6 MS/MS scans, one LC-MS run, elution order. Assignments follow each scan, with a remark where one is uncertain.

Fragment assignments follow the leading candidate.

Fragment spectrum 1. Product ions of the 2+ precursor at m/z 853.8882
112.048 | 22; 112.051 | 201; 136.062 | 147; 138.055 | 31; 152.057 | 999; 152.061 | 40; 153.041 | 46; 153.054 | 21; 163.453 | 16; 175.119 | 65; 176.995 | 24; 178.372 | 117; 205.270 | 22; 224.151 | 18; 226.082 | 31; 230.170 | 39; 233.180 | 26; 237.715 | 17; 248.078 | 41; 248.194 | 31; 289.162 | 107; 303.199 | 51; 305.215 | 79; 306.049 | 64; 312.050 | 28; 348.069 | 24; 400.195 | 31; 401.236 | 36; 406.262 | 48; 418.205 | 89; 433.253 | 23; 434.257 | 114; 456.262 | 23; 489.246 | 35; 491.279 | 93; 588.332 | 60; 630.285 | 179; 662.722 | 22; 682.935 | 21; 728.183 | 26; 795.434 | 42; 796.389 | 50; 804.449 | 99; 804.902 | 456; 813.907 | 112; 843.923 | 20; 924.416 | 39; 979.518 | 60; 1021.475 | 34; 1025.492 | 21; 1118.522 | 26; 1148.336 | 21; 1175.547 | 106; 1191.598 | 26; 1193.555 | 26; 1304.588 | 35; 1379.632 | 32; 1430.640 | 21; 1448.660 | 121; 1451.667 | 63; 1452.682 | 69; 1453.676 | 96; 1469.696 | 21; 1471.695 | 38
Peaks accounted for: 175.119: y1 +R | 289.162: y2 +N | 418.205: y3 +E | 630.285: y5 +PD | 434.257: b1 +(tmtpro)-E | 491.279: b2 +G | 588.332: b3 +P | 400.195: y3-H2O | 924.416: y8-H3PO4 | 1021.475: y9-H3PO4 | 1118.522: y10-H3PO4 | 1175.547: y11-H3PO4 | 979.518: b7-H3PO4 | 1191.598: b9-H3PO4 | 406.262: a1 | 804.902: prec-H3PO4^2+ | 305.215: cleaved tag
Matches:
* (tmtpro)-EGPPPQS(ph)PDENR, probability 99%
Calculated monoisotopic mass: 1705.7633 Da
Share of listed intensity explained: 34%

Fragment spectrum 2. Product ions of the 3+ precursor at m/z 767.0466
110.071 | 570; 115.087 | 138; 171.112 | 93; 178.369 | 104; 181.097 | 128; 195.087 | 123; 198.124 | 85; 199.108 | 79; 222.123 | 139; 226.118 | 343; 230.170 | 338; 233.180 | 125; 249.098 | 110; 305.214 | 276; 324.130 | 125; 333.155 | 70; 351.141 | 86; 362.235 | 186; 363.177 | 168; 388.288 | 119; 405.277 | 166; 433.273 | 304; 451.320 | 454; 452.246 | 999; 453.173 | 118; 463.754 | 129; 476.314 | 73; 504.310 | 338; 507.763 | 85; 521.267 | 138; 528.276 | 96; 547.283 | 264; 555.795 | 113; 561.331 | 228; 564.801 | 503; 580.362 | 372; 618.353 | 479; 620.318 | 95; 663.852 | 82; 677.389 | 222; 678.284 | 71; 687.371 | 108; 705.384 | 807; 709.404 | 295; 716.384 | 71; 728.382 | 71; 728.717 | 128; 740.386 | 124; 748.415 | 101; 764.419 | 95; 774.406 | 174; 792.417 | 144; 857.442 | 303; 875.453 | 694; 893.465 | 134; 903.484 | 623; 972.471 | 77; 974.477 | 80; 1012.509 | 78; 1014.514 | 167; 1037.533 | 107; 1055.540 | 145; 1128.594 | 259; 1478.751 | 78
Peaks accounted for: 451.320: y1 +K(tmtpro) | 580.362: y2 +E | 709.404: y3 +E | 903.484: y5 +HG | 452.246: y5^2+ | 1128.594: y7 +PQ | 564.801: y7^2+ | 663.852: y9^2+ +PT | 362.235: b1 +(tmtpro)-G | 433.273: b2 +A | 504.310: b3 +A | 561.331: b4 +G | 618.353: b5 +G | 705.384: b6 +S | 792.417: b7 +S | 748.415: y4-H2O | 1014.514: y6-NH3 | 507.763: y6-NH3^2+ | 555.795: y7-H2O^2+ | 687.371: b6-H2O | 774.406: b7-H2O | 875.453: b8-H3PO4 | 405.277: a2 | 476.314: a3 | 677.389: a6 | 764.419: a7 | 171.112: int(PT-CO) | 181.097: int(PT-H2O) | 195.087: int(HG) | 198.124: int(PQ-CO) | 199.108: int(PT) | 226.118: int(PQ) | 324.130: int(HGE) | 363.177: int(PQH) | 453.173: int(HGEE) | 678.284: int(PQHGEE) | 110.071: imm(H) | 305.214: cleaved tag
Matches:
* (tmtpro)-GAAGGSST(ph)PTPQHGEEK(tmtpro), probability 50%
* (tmtpro)-GAAGGSSTPT(ph)PQHGEEK(tmtpro), probability 45%
The fragments leave the site open.

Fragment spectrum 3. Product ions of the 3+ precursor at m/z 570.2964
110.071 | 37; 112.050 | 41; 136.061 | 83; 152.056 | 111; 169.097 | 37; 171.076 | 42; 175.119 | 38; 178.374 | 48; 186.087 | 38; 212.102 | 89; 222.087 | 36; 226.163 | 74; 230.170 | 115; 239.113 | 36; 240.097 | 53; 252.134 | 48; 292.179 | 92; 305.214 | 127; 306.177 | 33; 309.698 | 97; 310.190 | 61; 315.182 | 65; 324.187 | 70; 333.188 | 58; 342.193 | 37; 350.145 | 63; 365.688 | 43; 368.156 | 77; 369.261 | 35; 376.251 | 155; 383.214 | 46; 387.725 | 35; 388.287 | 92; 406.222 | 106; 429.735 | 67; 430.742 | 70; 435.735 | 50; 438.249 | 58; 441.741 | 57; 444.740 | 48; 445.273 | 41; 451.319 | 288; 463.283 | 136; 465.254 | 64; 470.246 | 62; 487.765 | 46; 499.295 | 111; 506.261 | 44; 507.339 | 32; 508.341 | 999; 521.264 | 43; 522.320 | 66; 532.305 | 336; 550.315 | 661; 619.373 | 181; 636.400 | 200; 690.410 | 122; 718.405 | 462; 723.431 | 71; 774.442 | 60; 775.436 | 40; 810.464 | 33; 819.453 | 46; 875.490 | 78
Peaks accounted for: 451.319: y1 +K(tmtpro) | 226.163: y1^2+ | 508.341: y2 +G | 636.400: y3 +Q | 723.431: y4 +S | 376.251: b1 +(tmtpro)-A | 463.283: b2 +S | 550.315: b3 +S | 718.405: b5 +PA | 819.453: b6 +T | 619.373: y3-NH3 | 310.190: y3-NH3^2+ | 445.273: b2-H2O | 532.305: b3-H2O | 522.320: a3 | 690.410: a5 | 169.097: int(PA) | 186.087: int(QG) | 305.214: cleaved tag
Matches:
* (tmtpro)-ASSPATS(ph)SQGK(tmtpro), probability 85%
* (tmtpro)-ASSPAT(ph)SSQGK(tmtpro), probability 10%
The fragments leave the site open.
Calculated monoisotopic mass: 1707.8690 Da
Share of listed intensity explained: 60%

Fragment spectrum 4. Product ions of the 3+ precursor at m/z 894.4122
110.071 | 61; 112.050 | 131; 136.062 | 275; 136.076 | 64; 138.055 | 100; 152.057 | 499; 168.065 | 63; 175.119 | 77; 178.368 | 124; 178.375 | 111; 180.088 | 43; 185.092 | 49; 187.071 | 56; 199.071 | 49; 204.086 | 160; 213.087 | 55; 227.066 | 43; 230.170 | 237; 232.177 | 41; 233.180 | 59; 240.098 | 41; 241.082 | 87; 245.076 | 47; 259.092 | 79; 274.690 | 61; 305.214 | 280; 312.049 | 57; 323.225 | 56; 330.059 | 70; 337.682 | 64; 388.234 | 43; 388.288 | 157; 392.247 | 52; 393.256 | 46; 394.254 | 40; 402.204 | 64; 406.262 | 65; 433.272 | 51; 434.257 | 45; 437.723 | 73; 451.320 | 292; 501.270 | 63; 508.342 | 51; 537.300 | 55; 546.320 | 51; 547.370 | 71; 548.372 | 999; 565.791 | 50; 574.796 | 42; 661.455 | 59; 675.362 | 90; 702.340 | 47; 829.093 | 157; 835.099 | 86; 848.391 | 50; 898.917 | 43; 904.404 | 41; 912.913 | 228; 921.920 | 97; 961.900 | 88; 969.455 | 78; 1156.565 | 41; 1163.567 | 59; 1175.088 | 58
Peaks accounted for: 451.320: y1 +K(tmtpro) | 548.372: y2 +P | 274.690: y2^2+ | 661.455: y3 +I | 406.262: b1 +(tmtpro)-T | 546.320: b3-H3PO4 | 675.362: b4-H3PO4 | 574.796: b8-H3PO4^2+ | 961.900: b14-H3PO4^2+ | 136.076: imm(Y) | 305.214: cleaved tag
Matches:
* (tmtpro)-TAS(ph)ETRSEGSEY(ph)EEIPK(tmtpro), probability 35%
* (tmtpro)-TAS(ph)ETRSEGS(ph)EYEEIPK(tmtpro), probability 30%
The fragments leave the site open.

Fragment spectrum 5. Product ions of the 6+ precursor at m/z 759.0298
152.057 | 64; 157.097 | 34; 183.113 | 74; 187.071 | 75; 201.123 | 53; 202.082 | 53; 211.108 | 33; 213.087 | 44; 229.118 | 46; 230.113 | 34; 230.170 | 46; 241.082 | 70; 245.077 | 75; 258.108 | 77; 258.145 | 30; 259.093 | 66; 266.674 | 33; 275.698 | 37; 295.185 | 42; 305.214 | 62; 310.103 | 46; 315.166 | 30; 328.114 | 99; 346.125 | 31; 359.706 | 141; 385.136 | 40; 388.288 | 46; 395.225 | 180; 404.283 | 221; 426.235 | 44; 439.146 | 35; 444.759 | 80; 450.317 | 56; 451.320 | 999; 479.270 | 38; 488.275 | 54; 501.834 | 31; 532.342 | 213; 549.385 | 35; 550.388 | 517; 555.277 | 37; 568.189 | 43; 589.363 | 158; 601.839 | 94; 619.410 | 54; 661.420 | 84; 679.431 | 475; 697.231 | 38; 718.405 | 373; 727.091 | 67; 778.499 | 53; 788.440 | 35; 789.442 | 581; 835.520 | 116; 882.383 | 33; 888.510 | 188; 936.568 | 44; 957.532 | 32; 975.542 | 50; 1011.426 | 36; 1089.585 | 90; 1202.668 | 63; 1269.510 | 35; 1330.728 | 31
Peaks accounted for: 451.320: y1 +K(tmtpro) | 550.388: y2 +V | 275.698: y2^2+ | 679.431: y3 +E | 778.499: y4 +V | 835.520: y5 +G | 936.568: y6 +T | 404.283: b1 +(tmtpro)-V | 532.342: b2 +Q | 589.363: b3 +G | 718.405: b4 +E | 789.442: b5 +A | 888.510: b6 +V | 975.542: b7 +S | 1089.585: b8 +N | 1202.668: b9 +I | 1330.728: b10 +Q | 661.420: y3-H2O | 957.532: b7-H2O | 157.097: int(GV) | 183.113: int(TV-H2O) | 187.071: int(GE) | 201.123: int(TV) | 202.082: int(SN) | 211.108: int(EV-H2O) | 229.118: int(EV) | 230.113: int(TQ) | 241.082: int(EE-H2O) | 245.077: int(DE) | 258.108: int(QE) | 258.145: int(AVS) | 259.093: int(EE) | 315.166: int(SNI) | 328.114: int(EES-H2O) | 346.125: int(EES) | 426.235: int(PTVQ) | 555.277: int(PTVQE) | 305.214: cleaved tag
Matches:
* (tmtpro)-VQGEAVSNIQENTQT(ph)PTVQEESEEEEVDETGVEVK(tmtpro), probability 45%
* (tmtpro)-VQGEAVSNIQENTQTPTVQEES(ph)EEEEVDETGVEVK(tmtpro), probability 20%
* (tmtpro)-VQGEAVSNIQENT(ph)QTPTVQEESEEEEVDETGVEVK(tmtpro), probability 10%
* (tmtpro)-VQGEAVSNIQENTQTPT(ph)VQEESEEEEVDETGVEVK(tmtpro), probability 10%
The fragments leave the site open.

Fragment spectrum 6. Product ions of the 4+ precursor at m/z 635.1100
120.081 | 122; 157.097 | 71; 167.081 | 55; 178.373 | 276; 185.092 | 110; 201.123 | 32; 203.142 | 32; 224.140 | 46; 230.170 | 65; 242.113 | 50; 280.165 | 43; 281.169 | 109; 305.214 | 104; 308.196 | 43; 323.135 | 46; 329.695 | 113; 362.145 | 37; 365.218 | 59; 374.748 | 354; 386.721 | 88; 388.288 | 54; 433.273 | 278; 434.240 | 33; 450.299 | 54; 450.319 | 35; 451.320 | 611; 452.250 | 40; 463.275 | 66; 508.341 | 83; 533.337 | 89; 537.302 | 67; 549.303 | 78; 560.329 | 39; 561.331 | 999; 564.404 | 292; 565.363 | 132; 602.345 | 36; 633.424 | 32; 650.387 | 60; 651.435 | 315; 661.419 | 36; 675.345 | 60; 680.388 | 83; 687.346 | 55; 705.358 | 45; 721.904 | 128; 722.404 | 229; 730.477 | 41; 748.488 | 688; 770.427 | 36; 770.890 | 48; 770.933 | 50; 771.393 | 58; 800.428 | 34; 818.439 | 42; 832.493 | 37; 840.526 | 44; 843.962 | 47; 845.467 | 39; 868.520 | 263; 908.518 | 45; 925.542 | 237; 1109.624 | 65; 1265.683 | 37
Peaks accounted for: 451.320: y1 +K(tmtpro) | 564.404: y2 +L | 651.435: y3 +S | 748.488: y4 +P | 374.748: y4^2+ | 433.273: b1 +(tmtpro)-Q | 561.331: b2 +Q | 868.520: b5 +PPL | 925.542: b6 +G | 1109.624: b8 +PS | 633.424: y3-H2O | 730.477: y4-H2O | 908.518: b6-NH3 | 1265.683: b10-H2O | 533.337: a2 | 840.526: a5 | 157.097: int(PS-CO) | 167.081: int(PS-H2O) | 185.092: int(PS) | 201.123: int(SL) | 242.113: int(GPS) | 308.196: int(PPL) | 365.218: int(PPLG) | 452.250: int(PLGPS) | 549.303: int(PPLGPS) | 305.214: cleaved tag
Matches:
* (tmtpro)-QQPPLGPSSSLLS(ph)LPSLK(tmtpro), probability 35%
* (tmtpro)-QQPPLGPSSS(ph)LLSLPSLK(tmtpro), probability 30%
* (tmtpro)-QQPPLGPSS(ph)SLLSLPSLK(tmtpro), probability 25%
* (tmtpro)-QQPPLGPS(ph)SSLLSLPSLK(tmtpro), probability 5%
The fragments leave the site open.

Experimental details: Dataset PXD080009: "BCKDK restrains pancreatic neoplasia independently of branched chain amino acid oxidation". Origin (species): Mus musculus. Sample conditions: material: pancreas tissue; extract: phosphopeptide enrichment (Fe-NTA). Proteins were proteolysed with trypsin. The mass spectrometer used was Orbitrap Fusion Lumos, with HCD as the fragmentation method.